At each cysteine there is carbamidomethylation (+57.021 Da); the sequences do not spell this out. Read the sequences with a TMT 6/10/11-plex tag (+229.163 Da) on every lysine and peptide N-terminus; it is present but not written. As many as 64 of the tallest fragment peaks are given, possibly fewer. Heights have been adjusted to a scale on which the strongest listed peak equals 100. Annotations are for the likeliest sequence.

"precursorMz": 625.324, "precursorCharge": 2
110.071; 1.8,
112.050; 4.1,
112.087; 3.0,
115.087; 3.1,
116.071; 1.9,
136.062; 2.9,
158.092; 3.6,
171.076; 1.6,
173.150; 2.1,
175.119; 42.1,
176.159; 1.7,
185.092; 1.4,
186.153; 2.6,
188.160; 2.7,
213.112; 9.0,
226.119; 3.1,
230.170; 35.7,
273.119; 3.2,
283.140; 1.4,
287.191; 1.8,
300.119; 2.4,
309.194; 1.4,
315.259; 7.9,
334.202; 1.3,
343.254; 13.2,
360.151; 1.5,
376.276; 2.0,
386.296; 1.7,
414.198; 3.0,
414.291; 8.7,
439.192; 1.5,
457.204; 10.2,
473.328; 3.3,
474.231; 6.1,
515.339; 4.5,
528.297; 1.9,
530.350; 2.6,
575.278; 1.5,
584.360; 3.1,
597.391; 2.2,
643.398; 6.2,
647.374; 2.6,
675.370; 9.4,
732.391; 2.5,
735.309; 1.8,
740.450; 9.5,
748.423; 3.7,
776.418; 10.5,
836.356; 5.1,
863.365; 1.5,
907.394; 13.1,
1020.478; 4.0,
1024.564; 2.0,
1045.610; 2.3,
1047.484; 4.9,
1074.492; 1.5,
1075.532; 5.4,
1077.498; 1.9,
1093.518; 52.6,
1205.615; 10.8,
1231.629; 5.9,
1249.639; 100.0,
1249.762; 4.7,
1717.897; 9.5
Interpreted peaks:
  175.12 y1
  474.23 y4
  575.28 y5
  735.31 y6
  836.36 y7
  907.39 y8
  343.25 b1
  414.29 b2
  515.34 b3
  675.37 b4
  776.42 b5
  1075.53 b8
  158.09 y1-NH3
  273.12 y2-NH3
  360.15 y3-NH3
  457.20 y4-NH3
  315.26 a1
  386.30 a2
  647.37 a4
  748.42 a5
  1249.64 precursor
  300.12 PSD internal
  112.09 imm. R-NH3
  230.17 whole tag
What it could be:
#1 LATCTPSDR, probability 99%
Elemental formula: C48[13C]4H89N14[15N]O18S
Monoisotopic mass: 1248.6335 Da
Matched intensity: 62%
Bond coverage: 6 of 8
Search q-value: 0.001
Protein: Autophagy-related protein 13 (ATG13, O75143)
Species: Homo sapiens
Precursor neutral mass: 1248.633 Da
Stretches of unproven order: P6-D8

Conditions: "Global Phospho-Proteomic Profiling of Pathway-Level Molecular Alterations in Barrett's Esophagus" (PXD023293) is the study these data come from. Derived from Homo sapiens. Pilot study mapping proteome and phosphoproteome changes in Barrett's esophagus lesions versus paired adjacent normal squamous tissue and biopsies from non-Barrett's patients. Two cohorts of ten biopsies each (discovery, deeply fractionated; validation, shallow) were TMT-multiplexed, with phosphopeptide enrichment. Recorded for this sample: material: esophageal biopsy; multiplexed: Barrett's esophagus, paired adjacent normal and non-Barrett's control biopsies. Cleavage enzyme: trypsin. The spectra were recorded on Q Exactive HF-X. Charge deconvolution was applied to those fragments whose charge was readable.